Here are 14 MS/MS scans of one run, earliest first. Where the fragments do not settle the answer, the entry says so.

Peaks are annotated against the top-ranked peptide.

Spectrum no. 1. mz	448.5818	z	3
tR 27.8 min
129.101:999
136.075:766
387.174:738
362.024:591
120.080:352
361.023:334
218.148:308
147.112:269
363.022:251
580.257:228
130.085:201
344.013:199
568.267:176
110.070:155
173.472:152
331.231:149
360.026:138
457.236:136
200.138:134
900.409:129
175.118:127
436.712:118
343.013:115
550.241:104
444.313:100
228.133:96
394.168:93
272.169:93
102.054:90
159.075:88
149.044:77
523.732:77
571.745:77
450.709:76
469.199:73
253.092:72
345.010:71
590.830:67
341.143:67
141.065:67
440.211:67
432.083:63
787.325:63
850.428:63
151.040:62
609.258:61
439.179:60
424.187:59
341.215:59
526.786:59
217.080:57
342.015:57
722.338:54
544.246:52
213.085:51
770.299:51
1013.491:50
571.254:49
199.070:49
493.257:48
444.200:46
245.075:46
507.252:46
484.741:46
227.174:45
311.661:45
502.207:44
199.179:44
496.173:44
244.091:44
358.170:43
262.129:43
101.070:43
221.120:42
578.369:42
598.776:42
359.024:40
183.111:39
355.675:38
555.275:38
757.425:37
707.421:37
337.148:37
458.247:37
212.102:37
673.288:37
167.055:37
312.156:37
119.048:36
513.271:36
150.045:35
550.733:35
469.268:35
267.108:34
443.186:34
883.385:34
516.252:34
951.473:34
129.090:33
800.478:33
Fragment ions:
y1 +K 147.112
y2 +A 218.148
y3 +I 331.231
y4 +I 444.313
y7 +ENI 800.478
y8²⁺ +H 469.268
y9²⁺ +D 526.786
y10²⁺ +K 590.830
b4 544.246
b5 +E 673.288
b5²⁺ 337.148
b6 +N 787.325
b6²⁺ 394.168
b7 +I 900.409
b7²⁺ 450.709
b8 +I 1013.491
b8²⁺ 507.252
y1-H2O 129.101
y1-NH3 130.085
y2-H2O 200.138
b6-NH3 770.299
b7-NH3 883.385
b9-NH3²⁺ 555.275
a4 516.252
int(NII) 341.215
int(DHEN) 496.173
imm. E 102.054
imm. H 110.070
imm. Y 136.075
Peptide: YKDHENIIIAK (99%)
Molecular formula: C61H98N16O18
Cleavages seen: 10 of 10
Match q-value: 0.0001
Source protein: Protein disulfide-isomerase (H4Q32_005533, A0ABQ8N100)
Organism: Labeo rohita
Precursor neutral mass: 1342.724 Da
Stretches of unproven order: none

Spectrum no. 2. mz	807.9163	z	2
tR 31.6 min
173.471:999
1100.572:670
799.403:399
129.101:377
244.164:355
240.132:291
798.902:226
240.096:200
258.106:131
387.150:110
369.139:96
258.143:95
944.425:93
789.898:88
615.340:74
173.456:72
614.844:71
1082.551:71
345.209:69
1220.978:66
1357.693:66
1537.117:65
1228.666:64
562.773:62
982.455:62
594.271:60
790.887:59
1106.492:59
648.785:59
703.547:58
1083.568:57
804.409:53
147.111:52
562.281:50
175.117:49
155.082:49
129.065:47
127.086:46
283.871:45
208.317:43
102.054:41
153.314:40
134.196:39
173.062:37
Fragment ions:
y1 +K 147.111
y2 +P 244.164
y3 +T 345.209
y10 1100.572
y11 +K 1228.666
y11²⁺ 614.844
y12 +E 1357.693
b2 +EQ 258.106
b3 +E 387.150
y1-H2O 129.101
y10-H2O 1082.551
b2-H2O 240.096
b3-H2O 369.139
b10-H2O²⁺ 562.281
b10-NH3²⁺ 562.773
a1 102.054
parent-H2O²⁺ 798.902
parent-NH3²⁺ 799.403
int(EK-H2O) 240.132
int(EK) 258.143
y11²⁺ 13C 615.340
Peptide: EQEKPTVTVEETPK (90%)
Molecular formula: C69H115N17O27
Cleavages seen: 6 of 13
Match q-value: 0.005
Precursor neutral mass: 1613.818 Da
Stretches of unproven order: E1-Q2, P5-E11

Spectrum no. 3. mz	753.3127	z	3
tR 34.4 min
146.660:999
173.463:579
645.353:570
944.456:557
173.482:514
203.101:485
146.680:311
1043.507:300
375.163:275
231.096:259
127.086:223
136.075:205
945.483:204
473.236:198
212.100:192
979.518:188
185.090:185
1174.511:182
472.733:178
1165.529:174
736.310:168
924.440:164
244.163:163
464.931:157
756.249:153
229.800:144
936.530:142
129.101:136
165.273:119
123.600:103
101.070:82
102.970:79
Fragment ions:
y6 645.353
y9 +PSD 944.456
y9²⁺ 472.733
y11 +DD 1174.511
b2 +TE 231.096
y1-H2O 129.101
a2 203.101
y9²⁺ 13C 473.236
Peptide: TEC[Carbamidomethyl]SC[Carbamidomethyl]M[Oxidation]VTVDDPSDPSADKK (60%)
Precursor neutral mass: 2256.916 Da

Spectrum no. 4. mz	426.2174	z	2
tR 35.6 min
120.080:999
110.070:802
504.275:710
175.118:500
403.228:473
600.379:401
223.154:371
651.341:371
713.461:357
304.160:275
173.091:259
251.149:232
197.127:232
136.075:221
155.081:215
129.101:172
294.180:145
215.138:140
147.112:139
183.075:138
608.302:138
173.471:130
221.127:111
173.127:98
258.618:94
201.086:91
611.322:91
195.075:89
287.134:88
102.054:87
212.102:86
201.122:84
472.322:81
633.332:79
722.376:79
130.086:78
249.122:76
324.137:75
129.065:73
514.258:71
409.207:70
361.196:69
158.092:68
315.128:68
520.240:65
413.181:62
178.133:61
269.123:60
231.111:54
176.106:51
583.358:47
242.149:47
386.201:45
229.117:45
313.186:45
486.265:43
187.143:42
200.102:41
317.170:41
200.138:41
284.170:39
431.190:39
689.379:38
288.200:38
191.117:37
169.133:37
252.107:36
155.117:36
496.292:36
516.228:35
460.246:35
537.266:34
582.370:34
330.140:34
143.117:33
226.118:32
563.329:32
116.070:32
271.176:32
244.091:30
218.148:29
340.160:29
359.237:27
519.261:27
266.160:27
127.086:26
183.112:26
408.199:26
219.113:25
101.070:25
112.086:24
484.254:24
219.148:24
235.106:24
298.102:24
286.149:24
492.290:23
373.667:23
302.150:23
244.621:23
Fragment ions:
y1 +R 175.118
y2 +E 304.160
y3 +V 403.228
y4 +T 504.275
y5 +F 651.341
y6 +A 722.376
b2 +EA 201.086
y1-NH3 158.092
y2-H2O 286.149
y2-NH3 287.134
y3-NH3 386.201
y4-H2O 486.265
y5-H2O 633.332
y5-H2O²⁺ 317.170
b2-H2O 183.075
b3-H2O 330.140
b4-H2O 431.190
a1 102.054
a2 173.091
imm. R-NH3 112.086
imm. F 120.080
Peptide: EAFTVER (99%)
Molecular formula: C37H58N10O13
Cleavages seen: 6 of 6
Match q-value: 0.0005
Source protein: Integrin alpha-1 (ROHU_024312, A0A498MJY7)
Organism: Labeo rohita
Precursor neutral mass: 850.420 Da
Stretches of unproven order: none

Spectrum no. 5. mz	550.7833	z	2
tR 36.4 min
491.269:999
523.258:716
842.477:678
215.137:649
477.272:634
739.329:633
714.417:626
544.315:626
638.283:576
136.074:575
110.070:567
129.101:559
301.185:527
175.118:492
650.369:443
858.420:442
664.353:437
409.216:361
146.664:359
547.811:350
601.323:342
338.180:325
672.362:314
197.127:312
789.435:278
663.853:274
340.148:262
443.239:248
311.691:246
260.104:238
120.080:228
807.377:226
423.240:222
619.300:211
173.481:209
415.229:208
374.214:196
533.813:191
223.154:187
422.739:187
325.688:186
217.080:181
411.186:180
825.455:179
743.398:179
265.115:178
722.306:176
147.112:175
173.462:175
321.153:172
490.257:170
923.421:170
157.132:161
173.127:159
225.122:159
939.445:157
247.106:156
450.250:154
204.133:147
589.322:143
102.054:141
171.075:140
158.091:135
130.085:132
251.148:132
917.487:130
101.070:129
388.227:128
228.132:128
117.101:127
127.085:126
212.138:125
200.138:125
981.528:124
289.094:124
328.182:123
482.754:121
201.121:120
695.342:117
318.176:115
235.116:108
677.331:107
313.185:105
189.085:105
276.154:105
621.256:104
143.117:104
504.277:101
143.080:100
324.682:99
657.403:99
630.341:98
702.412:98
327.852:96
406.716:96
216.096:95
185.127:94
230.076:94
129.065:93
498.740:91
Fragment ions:
y1 +K 147.112
y2 +G 204.133
y3 +P 301.185
y4 +N 415.229
y6 +SV 601.323
y7 +A 672.362
y8 +A 743.398
y9 +D 858.420
y1-H2O 129.101
y1-NH3 130.085
b2-H2O 225.122
b3-H2O 340.148
b4-H2O 411.186
a1 102.054
a2 215.137
Peptide: EIDAASVNPGK (99%)
Molecular formula: C46H77N13O18
Cleavages seen: 8 of 10
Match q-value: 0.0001
Source protein: ATP-dependent RNA helicase SUPV3L1, mitochondrial (ROHU_019799, A0A498N424)
Organism: Labeo rohita
Precursor neutral mass: 1099.552 Da
Stretches of unproven order: E1-I2, S6-V7
Probable co-eluting peptide: KRHEVPPHIYSITDNAYR (4+, m/z 549.79): y1 175.118, y2 338.180, y3 409.216, y4 523.258, y5 638.283, b5 650.369, y6 739.329, y8 939.445, b8 981.528

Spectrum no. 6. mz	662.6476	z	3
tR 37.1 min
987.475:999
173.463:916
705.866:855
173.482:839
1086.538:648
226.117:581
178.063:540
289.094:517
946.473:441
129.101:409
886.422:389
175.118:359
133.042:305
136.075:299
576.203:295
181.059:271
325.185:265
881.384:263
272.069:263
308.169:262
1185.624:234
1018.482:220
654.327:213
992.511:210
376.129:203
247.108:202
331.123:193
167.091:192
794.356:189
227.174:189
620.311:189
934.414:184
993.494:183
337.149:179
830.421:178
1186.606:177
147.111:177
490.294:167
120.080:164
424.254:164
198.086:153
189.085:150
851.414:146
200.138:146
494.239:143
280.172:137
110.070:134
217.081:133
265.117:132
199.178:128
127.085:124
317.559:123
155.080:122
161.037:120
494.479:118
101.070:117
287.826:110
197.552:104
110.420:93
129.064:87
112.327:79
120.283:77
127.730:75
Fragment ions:
y1 +R 175.118
y4 +TTI 490.294
y8 886.422
y9 +T 987.475
y9²⁺ 494.239
y10 +V 1086.538
y11 +V 1185.624
y13²⁺ +PQ 705.866
b2 +C[Carbamidomethyl]Q 289.094
b3 +S 376.129
b5 +AE 576.203
b2-NH3 272.069
a1 133.042
int(PQV) 325.185
int(PQVV) 424.254
imm. Q 101.070
imm. H 110.070
Peptide: C[Carbamidomethyl]QSAEPQVVTGSHDTTIR (99%)
Molecular formula: C80H132N26O31S
Cleavages seen: 9 of 17
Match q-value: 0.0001
Precursor neutral mass: 1984.921 Da
Stretches of unproven order: C1-Q2, A4-E5, P6-Q7, G11-D14, T15-I17

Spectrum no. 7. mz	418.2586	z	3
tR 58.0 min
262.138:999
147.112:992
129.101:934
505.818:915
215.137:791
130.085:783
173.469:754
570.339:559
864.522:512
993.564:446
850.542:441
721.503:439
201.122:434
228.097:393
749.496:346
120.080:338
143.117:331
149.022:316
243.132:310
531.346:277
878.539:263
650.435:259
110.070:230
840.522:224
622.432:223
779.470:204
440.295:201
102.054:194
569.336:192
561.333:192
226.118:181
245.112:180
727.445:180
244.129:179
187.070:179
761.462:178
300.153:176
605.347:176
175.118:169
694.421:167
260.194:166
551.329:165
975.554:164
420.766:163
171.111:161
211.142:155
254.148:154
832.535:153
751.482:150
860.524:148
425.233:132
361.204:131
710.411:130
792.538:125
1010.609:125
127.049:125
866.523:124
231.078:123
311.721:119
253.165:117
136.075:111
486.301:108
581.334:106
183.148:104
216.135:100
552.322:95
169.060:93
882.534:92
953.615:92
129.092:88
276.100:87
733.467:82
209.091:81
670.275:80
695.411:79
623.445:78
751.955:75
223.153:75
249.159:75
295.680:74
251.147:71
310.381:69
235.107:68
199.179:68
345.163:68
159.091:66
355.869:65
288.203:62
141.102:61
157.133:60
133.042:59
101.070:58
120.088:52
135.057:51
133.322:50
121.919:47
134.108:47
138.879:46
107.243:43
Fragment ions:
y1 +K 147.112
y2 +D 262.138
y3 +V 361.204
y6 +RPL 727.445
y7 +L 840.522
y7²⁺ 420.766
y8 +L 953.615
y9²⁺ +G 505.818
y10²⁺ +E 570.339
b2 +IE 243.132
b3 +G 300.153
b7 779.470
y1-H2O 129.101
y1-NH3 130.085
y2-H2O 244.129
y2-NH3 245.112
y6-NH3 710.411
y10-H2O²⁺ 561.333
b7-H2O 761.462
a2 215.137
a7 751.482
int(PLVD) 425.233
int(GLLR) 440.295
imm. E 102.054
Peptide: IEGLLRPLVDK (99%)
Molecular formula: C57H101N15O16
Cleavages seen: 9 of 10
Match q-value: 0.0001
Precursor neutral mass: 1251.754 Da
Stretches of unproven order: R6-P7

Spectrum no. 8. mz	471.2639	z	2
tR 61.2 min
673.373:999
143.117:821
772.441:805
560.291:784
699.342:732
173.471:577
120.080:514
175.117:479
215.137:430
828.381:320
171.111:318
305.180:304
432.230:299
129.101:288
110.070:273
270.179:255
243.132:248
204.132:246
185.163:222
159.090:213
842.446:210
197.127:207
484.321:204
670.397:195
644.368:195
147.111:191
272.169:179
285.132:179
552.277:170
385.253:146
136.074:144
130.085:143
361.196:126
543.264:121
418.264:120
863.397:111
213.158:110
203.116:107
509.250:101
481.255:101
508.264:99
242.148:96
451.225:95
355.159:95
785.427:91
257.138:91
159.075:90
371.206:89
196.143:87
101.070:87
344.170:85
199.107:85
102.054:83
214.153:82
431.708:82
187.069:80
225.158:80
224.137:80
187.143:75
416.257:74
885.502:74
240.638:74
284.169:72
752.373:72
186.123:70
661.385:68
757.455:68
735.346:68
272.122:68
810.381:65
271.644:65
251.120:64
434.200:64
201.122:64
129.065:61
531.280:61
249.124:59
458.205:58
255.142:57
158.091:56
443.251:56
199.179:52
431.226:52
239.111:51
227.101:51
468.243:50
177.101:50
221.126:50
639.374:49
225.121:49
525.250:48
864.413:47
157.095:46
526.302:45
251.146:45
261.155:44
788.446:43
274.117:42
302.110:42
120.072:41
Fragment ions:
y1 +R 175.117
y2 +P 272.169
y3 +I 385.253
y4 +V 484.321
y5 +W 670.397
y6 +D 785.427
y7 +G 842.446
b2 +VG 157.095
b3 +D 272.122
b4 +W 458.205
y1-NH3 158.091
y2-NH3 255.142
a2 129.101
imm. W 159.090
Peptide: VGDWVIPR (90%)
Molecular formula: C44H68N12O11
Cleavages seen: 7 of 7
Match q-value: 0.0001
Source protein: non-specific serine/threonine protein kinase (ROHU_010475, A0A498LT82)
Organism: Labeo rohita
Precursor neutral mass: 940.513 Da
Stretches of unproven order: none
Probable co-eluting peptide: QLFHPEQLITGK (3+, m/z 470.93): y1 147.111, y2 204.132, b2 242.148, y3 305.180, y4 418.264, y7 788.446, y8 885.502

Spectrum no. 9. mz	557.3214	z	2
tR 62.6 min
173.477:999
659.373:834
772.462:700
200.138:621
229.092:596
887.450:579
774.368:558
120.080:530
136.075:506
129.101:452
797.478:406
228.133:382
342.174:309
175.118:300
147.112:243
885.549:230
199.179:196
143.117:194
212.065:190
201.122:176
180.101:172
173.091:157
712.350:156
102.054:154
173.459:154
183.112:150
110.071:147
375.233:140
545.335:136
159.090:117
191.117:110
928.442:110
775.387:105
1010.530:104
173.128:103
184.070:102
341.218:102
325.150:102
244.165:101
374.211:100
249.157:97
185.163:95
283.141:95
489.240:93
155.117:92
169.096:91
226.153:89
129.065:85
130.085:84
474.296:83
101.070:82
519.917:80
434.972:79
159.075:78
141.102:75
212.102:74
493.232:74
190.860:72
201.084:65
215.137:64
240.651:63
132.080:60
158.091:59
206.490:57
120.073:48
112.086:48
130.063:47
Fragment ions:
y1 +R 175.118
y3 +IS 375.233
y4 +V 474.296
y5 +A 545.335
y6 +N 659.373
y7 +I 772.462
y8 +L 885.549
b2 +NN 229.092
b3 +L 342.174
y1-NH3 158.091
b2-NH3 212.065
b3-NH3 325.150
int(NLI) 341.218
imm. R-NH3 112.086
Peptide: NNLINAVISR (99%)
Molecular formula: C47H84N16O15
Cleavages seen: 7 of 9
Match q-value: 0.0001
Precursor neutral mass: 1112.628 Da
Stretches of unproven order: I8-S9

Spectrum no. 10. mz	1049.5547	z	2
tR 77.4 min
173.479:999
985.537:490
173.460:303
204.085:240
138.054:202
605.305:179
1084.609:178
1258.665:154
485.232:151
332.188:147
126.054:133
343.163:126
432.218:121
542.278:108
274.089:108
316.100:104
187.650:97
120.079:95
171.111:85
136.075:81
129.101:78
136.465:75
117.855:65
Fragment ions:
y3 +GQK 332.188
y5 +SW 605.305
y9 985.537
y10 +V 1084.609
y12 +SS 1258.665
b3 +ENV 343.163
b5 +AA 485.232
y1-H2O 129.101
Peptide: ENVAAVQQSSVPGLISWGQK (90%)
Molecular formula: C92H148N26O30
Cleavages seen: 7 of 19
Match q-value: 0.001
Precursor neutral mass: 2097.095 Da
Stretches of unproven order: E1-V3, V6-Q8, P12-I15, S16-W17, G18-K20

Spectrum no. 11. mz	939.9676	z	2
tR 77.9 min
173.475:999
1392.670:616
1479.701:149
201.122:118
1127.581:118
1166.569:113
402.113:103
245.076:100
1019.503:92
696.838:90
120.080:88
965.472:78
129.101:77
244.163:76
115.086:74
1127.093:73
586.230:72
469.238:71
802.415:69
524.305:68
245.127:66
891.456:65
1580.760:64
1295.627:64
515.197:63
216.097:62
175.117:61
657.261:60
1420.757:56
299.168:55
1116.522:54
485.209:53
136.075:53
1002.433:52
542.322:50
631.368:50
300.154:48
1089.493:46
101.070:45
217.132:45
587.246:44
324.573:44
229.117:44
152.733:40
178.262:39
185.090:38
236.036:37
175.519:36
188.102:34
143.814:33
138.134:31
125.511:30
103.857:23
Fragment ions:
y1 +R 175.117
y5 631.368
y7 +EM 891.456
y8 +Q 1019.503
y9 +F 1166.569
y10 +E 1295.627
y11 +P 1392.670
y11²⁺ 696.838
y12 +S 1479.701
y13 +T 1580.760
b3 +LAN 299.168
b5-H2O 469.238
imm. Q 101.070
imm. F 120.080
Peptide: LANTSPEFQEMTLLER (99%)
Molecular formula: C81H131N21O28S
Cleavages seen: 9 of 15
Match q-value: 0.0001
Precursor neutral mass: 1877.921 Da
Stretches of unproven order: L1-N3, E10-M11, T12-E15

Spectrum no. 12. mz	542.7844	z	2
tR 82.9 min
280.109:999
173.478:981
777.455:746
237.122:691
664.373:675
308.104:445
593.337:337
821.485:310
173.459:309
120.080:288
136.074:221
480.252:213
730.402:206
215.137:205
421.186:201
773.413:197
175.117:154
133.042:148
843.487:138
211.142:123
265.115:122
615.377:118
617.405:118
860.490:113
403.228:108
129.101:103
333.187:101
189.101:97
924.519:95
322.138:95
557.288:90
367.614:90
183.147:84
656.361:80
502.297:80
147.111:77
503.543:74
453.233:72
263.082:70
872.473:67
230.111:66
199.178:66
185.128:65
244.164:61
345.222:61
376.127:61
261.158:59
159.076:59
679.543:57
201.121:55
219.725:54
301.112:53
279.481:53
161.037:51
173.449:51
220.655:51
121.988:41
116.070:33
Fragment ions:
y1 +R 175.117
y3 +AS 333.187
y4 +F 480.252
y5 +L 593.337
y6 +A 664.373
y7 +L 777.455
y8 +F 924.519
b2 +C[Carbamidomethyl]F 308.104
b3 +L 421.186
a1 133.042
a2 280.109
int(LA) 185.128
int(FL) 261.158
int(ALFA) 403.228
imm. F 120.080
Peptide: C[Carbamidomethyl]FLALFASR (99%)
Molecular formula: C50H77N13O12S
Cleavages seen: 7 of 8
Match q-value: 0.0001
Source protein: Transforming growth factor beta-1-induced transcript 1 protein (H4Q32_016732, A0ABQ8M6V9)
Organism: Labeo rohita
Precursor neutral mass: 1083.554 Da
Stretches of unproven order: A7-S8
Probable co-eluting peptide: TGAIVDVPVGEELLGR (3+, m/z 542.30): b2 159.076, b3 230.111, y3 345.222, b6 557.288, y7 773.413, y8 872.473

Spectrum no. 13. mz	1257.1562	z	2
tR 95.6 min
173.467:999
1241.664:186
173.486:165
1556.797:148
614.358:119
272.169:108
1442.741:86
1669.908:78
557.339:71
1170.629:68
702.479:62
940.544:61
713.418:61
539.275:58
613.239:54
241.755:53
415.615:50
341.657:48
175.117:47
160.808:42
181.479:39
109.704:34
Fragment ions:
y1 +R 175.117
y2 +P 272.169
y5 +SVV 557.339
y6 +G 614.358
y7 +V 713.418
y9 +NL 940.544
y11 +TE 1170.629
y12 +A 1241.664
y15 +DSI 1556.797
y16 +I 1669.908
Peptide: WNSLTNQIDSIATENLVGSVVPR (90%)
Molecular formula: C109H177N31O37
Cleavages seen: 10 of 22
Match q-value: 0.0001
Source protein: Regucalcin (ROHU_015590, A0A498NNC6)
Organism: Labeo rohita
Precursor neutral mass: 2512.298 Da
Stretches of unproven order: W1-Q7, D9-I11, T13-E14, N15-L16, S19-V21

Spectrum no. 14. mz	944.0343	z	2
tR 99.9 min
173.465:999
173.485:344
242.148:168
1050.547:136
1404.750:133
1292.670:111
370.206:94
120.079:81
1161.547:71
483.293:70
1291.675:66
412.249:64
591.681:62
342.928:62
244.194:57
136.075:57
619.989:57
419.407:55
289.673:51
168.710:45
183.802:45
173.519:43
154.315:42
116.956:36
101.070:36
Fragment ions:
y9 1050.547
y11 +LQ 1291.675
y12 +I 1404.750
b3 +GAL 242.148
b4 +Q 370.206
b5 +I 483.293
a2 101.070
int(ILQG) 412.249
imm. F 120.079
Peptide: GALQIILQGFEIDQLTK (90%)
Molecular formula: C86H143N21O26
Cleavages seen: 5 of 16
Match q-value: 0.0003
Source protein: Zinc-binding protein A33 (H4Q32_004326, A0ABQ8MY51)
Organism: Labeo rohita
Precursor neutral mass: 1886.054 Da
Stretches of unproven order: G1-L3, L7-Q8, G9-K17

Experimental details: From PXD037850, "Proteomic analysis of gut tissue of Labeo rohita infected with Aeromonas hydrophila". Material from Labeo rohita was analysed. Sample conditions: material: intestine tissue; treatment: vehicle (PBS injection); time: 48 hours post infection. The enzyme used for digestion was trypsin. Instrument and fragmentation method: Orbitrap Fusion, HCD.